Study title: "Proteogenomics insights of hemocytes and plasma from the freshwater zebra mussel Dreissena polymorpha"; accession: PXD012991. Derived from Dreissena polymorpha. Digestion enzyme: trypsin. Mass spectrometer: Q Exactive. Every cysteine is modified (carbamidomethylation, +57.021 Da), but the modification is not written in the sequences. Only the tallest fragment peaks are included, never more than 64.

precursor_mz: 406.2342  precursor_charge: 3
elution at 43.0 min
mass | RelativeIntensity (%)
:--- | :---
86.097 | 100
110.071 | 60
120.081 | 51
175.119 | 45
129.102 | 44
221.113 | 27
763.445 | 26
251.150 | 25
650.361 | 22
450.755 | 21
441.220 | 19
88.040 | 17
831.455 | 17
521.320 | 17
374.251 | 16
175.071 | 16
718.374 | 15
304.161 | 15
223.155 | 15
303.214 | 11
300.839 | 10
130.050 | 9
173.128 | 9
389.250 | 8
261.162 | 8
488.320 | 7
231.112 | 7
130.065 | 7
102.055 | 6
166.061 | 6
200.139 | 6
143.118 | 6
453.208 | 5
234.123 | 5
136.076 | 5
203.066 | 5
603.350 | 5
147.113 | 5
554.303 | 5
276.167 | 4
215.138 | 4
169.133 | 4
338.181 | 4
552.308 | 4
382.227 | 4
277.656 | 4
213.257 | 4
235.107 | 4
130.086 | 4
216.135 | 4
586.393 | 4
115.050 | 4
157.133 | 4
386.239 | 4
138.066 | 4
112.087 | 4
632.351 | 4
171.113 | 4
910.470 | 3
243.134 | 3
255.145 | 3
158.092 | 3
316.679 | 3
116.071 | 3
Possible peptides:
1. IGSKLDDVLTR, probability 99%
Modifications: none; Calculated mass: 1215.6823 Da; Intensity explained: 31%; Bonds covered: 9 of 10; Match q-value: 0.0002
Assignments: 175.119 y1 +R, 276.167 y2 +T, 389.250 y3 +L, 488.320 y4 +V, 603.350 y5 +D, 718.374 y6 +D, 831.455 y7 +L, 552.308 y10(2+) +GSK, 171.113 b2 +IG, 386.239 b4 +SK, 158.092 y1-17, 143.118 a2, 86.097 imm. L/I, 88.040 imm. D, 112.087 imm. R-17